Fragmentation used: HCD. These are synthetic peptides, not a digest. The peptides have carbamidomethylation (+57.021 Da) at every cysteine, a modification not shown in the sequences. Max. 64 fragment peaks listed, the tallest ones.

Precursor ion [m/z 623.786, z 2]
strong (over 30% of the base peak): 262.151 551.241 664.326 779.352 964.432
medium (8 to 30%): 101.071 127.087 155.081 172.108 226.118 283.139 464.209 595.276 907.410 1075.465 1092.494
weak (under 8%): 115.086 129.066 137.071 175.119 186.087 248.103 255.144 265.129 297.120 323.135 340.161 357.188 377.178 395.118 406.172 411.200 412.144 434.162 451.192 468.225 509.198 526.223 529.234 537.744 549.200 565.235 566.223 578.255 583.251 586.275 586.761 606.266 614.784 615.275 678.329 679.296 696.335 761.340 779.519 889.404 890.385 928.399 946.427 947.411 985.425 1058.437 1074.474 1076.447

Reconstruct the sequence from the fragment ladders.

The precursor has m/z 623.786 and charge 2+, which gives a neutral mass of 1245.557 Da.

y ions, from the C-terminus, starting at water plus a proton (19.018):
y1 175.119: +156.101 = R
y2 262.151: +87.032 = S
y3 377.178: +115.027 = D
y4 464.209: +87.031 = S
y5 551.241: +87.032 = S
y6 664.326: +113.085 = L/I
y7 779.352: +115.026 = D
y8 907.410: +128.058 = Q
y9 964.432: +57.022 = G
y10 1092.494: +128.062 = Q
What remains between the final y ion and the whole peptide (MH+)? 154.07 = maybe G + P; order not shown

The b series goes from the N-terminus, and its starting value is a proton (1.007):
b2 155.081: +154.074 = maybe G + P; order not shown
b3 283.139: +128.058 = Q
b4 340.161: +57.022 = G
b5 468.225: +128.064 = Q
b6 583.251: +115.026 = D
b7 696.335: +113.084 = L/I
b ion 985.425: +289.090 = maybe C(+57.02) + E; order not shown
Mass difference, last b ion to MH+ minus H2O: 243.13 = maybe D + K, or R + S; order not shown

That gives (154.074 Da)QGQDLSSDSR; these steps do not settle the rest. Any L could be I.

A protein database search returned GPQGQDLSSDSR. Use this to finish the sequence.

154.074 = GP (calculated 154.074)
Total: 1245.559 Da calculated, 1245.557 Da from the precursor.

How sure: 0.99
Matched peaks: 101.07: immonium Q, 127.09: a2, 137.07: b2-H2O, 155.08: b2, 175.12: y1, 186.09: QG internal, 226.12: PQ internal, 255.14: a3, 262.15: y2, 265.13: b3-H2O, 283.14: b3, 323.14: b4-NH3, 340.16: b4, 377.18: y3, 411.20: PQGQ internal, 451.19: b5-NH3, 464.21: y4, 468.23: b5, 526.22: PQGQD internal, 537.74: y10-H2O++, 551.24: y5, 565.24: b6-H2O, 566.22: b6-NH3, 583.25: b6, 586.28: y11-H2O++, 586.76: y11-NH3++, 595.28: y11++, 614.78: parent-H2O++, 615.28: parent-NH3++, 664.33: y6, 696.34: b7, 761.34: y7-H2O, 779.35: y7, 889.40: y8-H2O, 890.39: y8-NH3, 907.41: y8, 946.43: y9-H2O, 947.41: y9-NH3, 964.43: y9, 985.43: b10, 1074.47: y10-H2O, 1075.47: y10-NH3, 1092.49: y10